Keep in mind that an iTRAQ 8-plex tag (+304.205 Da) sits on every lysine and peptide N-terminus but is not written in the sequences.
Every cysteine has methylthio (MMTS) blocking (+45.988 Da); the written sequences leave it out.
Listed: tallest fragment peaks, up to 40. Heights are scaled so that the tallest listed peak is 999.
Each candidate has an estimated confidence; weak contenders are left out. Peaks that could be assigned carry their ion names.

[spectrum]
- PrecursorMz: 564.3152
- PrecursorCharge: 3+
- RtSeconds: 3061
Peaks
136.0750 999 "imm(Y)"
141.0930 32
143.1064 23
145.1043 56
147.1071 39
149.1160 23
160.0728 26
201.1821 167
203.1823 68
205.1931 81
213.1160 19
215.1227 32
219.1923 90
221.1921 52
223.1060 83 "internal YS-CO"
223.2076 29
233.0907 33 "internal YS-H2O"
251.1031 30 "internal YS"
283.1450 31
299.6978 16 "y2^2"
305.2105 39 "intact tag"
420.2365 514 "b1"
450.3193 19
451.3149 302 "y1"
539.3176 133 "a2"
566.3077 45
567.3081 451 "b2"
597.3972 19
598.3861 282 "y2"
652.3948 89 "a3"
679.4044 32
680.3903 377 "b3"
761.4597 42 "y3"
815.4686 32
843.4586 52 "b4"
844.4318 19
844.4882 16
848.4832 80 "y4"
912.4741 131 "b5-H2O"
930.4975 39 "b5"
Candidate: DFLYSYFK [very high, 99%]
Modifications: only the fixed ones; Formula: C69[13C]14H119N15[15N]2O20; Calculated mass: 1689.9228 Da; Precursor mass error: +0.6 ppm; Bonds covered: 7 of 7; From protein: Leukotriene A-4 hydrolase (LTA4H, P09960); Species: Homo sapiens; Precursor neutral mass: 1689.924 Da; Order taken from the database: none

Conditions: The sample material stems from Homo sapiens. Sample conditions: strain: Calu-3; material: cells. The protease used was trypsin. Data were collected on TripleTOF 5600.